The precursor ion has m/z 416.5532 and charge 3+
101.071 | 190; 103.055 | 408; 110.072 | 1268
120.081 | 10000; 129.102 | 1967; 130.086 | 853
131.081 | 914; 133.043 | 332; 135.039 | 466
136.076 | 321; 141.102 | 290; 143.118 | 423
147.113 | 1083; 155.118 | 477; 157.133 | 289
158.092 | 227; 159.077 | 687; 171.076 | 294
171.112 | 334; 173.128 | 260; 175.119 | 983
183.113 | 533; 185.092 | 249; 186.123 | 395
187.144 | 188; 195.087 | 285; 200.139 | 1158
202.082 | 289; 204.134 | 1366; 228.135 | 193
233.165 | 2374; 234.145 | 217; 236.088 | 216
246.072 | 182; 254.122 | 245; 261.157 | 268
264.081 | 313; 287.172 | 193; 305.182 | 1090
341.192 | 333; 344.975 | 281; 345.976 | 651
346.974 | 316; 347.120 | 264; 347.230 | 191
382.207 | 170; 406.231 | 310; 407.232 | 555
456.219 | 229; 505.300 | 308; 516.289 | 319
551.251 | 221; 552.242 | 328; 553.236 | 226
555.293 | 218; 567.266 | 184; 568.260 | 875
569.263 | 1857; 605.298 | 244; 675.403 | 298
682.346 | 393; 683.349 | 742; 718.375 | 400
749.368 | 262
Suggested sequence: NIGTIGHVDHGK
Est. probability: 90%
Modified residues: none | Calculated mass: 1246.6418 Da | Matched intensity: 22% | Bond coverage: 7 of 11 | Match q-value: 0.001 | Termini: one end was not made by the enzyme
Peak labels:
147.113 → y1
204.134 → y2
341.192 → y3
456.219 → y4
555.293 → y5
749.368 → y7
228.135 → b2
129.102 → y1-H2O
130.086 → y1-NH3
186.123 → y2-H2O
200.139 → a2
110.072 → H immonium

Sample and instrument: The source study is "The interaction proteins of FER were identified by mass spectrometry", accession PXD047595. The sample was prepared from Arabidopsis thaliana. The sample: genotype: FER-GFP transgenic; treatment: FER-GFP pull-down. Digestion was done with trypsin. Peptides were fragmented with HCD and the spectra were recorded on Q Exactive Plus.